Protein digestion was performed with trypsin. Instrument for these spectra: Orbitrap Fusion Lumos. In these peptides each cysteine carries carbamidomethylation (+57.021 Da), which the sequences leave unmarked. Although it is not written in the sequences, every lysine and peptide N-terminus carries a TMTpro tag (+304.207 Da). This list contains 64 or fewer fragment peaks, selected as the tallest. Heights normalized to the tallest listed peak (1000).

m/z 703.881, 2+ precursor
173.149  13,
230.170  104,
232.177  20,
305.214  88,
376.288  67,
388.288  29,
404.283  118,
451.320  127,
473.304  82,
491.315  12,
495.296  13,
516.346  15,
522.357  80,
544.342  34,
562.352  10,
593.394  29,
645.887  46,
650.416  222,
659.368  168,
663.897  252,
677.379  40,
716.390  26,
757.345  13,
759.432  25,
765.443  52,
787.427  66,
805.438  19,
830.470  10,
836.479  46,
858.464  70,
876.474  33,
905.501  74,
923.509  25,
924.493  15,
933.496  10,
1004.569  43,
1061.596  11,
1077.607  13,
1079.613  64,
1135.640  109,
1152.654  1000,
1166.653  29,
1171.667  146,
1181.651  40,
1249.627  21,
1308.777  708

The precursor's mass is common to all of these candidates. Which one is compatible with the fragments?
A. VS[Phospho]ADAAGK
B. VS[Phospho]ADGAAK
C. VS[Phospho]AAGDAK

VS[Phospho]ADGAAK (B). b and y ion matches: 6 for A, 8 for B and 5 for C.

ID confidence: very strong, 99%
Peak annotations: {"451.32": "y1", "522.36": "y2", "593.39": "y3", "650.42": "y4", "765.44": "y5", "836.48": "y6", "404.28": "b1", "757.35": "b4", "905.50": "y7-H3PO4", "473.30": "b2-H3PO4", "544.34": "b3-H3PO4", "659.37": "b4-H3PO4", "716.39": "b5-H3PO4", "787.43": "b6-H3PO4", "858.46": "b7-H3PO4", "376.29": "a1", "305.21": "cleaved tag"}